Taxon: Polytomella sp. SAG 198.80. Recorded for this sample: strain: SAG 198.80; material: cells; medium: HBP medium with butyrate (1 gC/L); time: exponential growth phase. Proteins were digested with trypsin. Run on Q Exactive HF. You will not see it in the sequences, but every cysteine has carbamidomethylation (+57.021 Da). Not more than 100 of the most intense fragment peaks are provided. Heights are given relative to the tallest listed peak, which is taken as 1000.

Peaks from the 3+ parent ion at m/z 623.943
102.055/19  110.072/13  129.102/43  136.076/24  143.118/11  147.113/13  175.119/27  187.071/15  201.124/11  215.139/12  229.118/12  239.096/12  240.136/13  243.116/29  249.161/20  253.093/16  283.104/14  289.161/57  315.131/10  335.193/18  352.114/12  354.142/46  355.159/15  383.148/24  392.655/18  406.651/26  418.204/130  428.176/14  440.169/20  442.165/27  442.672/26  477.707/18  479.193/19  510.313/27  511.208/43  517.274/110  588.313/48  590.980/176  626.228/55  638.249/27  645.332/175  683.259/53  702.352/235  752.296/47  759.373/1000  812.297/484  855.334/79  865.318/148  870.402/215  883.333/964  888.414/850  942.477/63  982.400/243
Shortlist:
- MGGHGADGEAVEGGGAVEGGR (99%)
Elemental formula: C73H116N26O30S
Cleavages seen: 16 of 20
Protein: S-acyltransferase (PPAR00522_LOCUS14359, A0A7S0YNH6)
Observed mass: 1868.807 Da
Order not shown by the fragments: M1-H4
Assigned peaks: 102.055 is imm(E), 110.072 is imm(H), 175.119 is y(1), 187.071 is internal-AD, 201.124 is internal-VE-CO, 229.118 is internal-VE, 289.161 is y(3), 383.148 is b(4), 406.651 is b(9)++, 418.204 is y(4), 440.169 is b(5), 442.165 is b(10)++, 511.208 is b(6), 517.274 is y(5), 588.313 is y(6), 626.228 is b(7), 645.332 is y(7), 683.259 is b(8), 702.352 is y(8), 759.373 is y(9), 812.297 is b(9), 855.334 is a(10), 865.318 is b(10)-H2O, 870.402 is y(10)-H2O, 883.333 is b(10), 888.414 is y(10), 982.400 is b(11)